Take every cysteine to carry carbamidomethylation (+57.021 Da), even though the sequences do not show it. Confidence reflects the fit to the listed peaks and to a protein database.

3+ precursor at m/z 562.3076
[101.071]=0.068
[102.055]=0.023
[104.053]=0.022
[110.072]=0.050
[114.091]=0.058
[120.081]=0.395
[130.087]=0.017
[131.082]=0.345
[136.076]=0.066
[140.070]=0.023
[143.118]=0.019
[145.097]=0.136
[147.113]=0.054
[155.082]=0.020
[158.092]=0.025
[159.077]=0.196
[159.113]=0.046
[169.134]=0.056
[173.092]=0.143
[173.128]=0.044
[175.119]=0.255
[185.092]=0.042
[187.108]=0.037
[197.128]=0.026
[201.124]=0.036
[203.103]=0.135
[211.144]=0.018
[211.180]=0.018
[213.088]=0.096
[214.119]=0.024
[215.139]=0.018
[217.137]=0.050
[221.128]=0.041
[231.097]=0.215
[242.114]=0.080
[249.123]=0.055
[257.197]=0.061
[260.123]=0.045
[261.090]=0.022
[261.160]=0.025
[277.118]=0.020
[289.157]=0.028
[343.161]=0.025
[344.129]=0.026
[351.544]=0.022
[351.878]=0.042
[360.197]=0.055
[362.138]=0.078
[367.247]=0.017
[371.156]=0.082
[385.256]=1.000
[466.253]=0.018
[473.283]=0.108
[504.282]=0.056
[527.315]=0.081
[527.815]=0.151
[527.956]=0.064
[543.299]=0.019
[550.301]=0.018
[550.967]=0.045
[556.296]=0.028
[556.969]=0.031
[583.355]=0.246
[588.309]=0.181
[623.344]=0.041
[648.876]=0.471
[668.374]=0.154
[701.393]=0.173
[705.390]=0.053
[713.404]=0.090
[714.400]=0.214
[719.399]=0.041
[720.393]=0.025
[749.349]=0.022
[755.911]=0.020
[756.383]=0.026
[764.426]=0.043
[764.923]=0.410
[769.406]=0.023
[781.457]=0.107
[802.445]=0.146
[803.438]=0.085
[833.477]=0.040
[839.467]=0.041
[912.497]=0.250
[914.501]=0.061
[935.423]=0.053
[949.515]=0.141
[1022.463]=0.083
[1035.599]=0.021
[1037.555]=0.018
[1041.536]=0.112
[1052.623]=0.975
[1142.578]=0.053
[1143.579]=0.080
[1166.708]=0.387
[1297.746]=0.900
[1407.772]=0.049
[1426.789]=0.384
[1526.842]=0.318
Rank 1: SATEMLPVTVRDPIR, probability 0.99
Elemental formula: C72H125N21O23S
Calculated monoisotopic mass: 1683.8978 Da
Error: +1.9 ppm
Protein: Uncharacterized protein, isoform B (Dmel\CG15824, Q9VPV1)
Taxon: Drosophila melanogaster
Measured neutral mass: 1683.901 Da
Fragment annotation: [(175.12, "y1 +R"), (385.26, "y3 +PI"), (1052.62, "y9"), (583.36, "y10^2 +L"), (648.88, "y11^2 +M"), (713.40, "y12^2 +E"), (1526.84, "y13 +T"), (159.08, "b2 +SA"), (260.12, "b3 +T"), (755.91, "b14^2"), (158.09, "y1-17"), (367.25, "y3-18"), (839.47, "y7-17"), (1035.60, "y9-17"), (1407.77, "y12-18"), (242.11, "b3-18"), (371.16, "b4-18"), (131.08, "a2"), (556.30, "p-18^3"), (344.13, "TEM-18 internal"), (362.14, "TEM internal"), (668.37, "PVTVRD internal"), (102.06, "imm. E"), (104.05, "imm. M")]
Another precursor seems to contribute: TAFTIDIANR/2 at m/z 561.30, with b2 173.09, y3 360.20, y4 473.28, y5 588.31, y6 701.39, y7 802.45, y8 949.52

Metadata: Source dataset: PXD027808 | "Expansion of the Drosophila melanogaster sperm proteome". Sample organism: Drosophila melanogaster. Recorded for this sample: strain: w1118; material: sperm from seminal vesicles; time: 7 days old; medium: cornmeal medium. The protein sample was treated with trypsin for digestion. Mass spectrometer: Q Exactive.